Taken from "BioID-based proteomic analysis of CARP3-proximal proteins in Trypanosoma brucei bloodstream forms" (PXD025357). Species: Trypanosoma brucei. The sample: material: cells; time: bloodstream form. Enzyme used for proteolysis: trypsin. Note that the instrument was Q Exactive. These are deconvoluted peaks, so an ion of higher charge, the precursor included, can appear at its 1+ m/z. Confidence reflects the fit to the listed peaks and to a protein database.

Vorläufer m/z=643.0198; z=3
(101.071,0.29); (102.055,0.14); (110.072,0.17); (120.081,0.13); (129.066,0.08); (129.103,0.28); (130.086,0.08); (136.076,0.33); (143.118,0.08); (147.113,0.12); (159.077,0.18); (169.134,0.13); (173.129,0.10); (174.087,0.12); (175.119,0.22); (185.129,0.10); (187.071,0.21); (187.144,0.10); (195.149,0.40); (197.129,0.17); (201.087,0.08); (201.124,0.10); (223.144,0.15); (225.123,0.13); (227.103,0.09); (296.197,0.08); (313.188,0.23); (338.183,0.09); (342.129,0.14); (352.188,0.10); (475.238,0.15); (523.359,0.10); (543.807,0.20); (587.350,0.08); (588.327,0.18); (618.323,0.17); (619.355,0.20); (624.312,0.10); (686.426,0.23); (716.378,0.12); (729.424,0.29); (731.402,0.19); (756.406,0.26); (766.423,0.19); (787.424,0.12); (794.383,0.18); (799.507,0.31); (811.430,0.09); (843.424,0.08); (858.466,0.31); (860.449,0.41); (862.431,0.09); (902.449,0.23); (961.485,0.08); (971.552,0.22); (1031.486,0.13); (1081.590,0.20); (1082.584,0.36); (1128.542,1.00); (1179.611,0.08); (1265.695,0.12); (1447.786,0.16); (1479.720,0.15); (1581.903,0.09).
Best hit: KPVVVYLPEDAQLHYR 99%
Mods: none | Chemical formula: C90H139N23O24 | Matched intensity: 37% | Bonds covered: 11 of 15 | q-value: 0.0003 | Protein match: Ecotin-like protein 4 (Tb927.5.1730, Q57ZP2) | Organism: Trypanosoma brucei | Precursor neutral mass: 1926.038 Da | Stretches of unproven order: K1-V5
Assignments: {"y(1)": 175.119, "y(2)": 338.183, "y(3)": 475.238, "y(4)": 588.327, "y(5)": 716.378, "y(6)": 787.424, "y(7)": 902.449, "y(8)": 1031.486, "y(9)": 1128.542, "b(5)": 523.359, "b(6)": 686.426, "b(7)": 799.507, "internal PVV": 296.197, "internal AQL": 313.188, "internal PED": 342.129, "Q immonium": 101.071, "E immonium": 102.055, "H immonium": 110.072, "Y immonium": 136.076}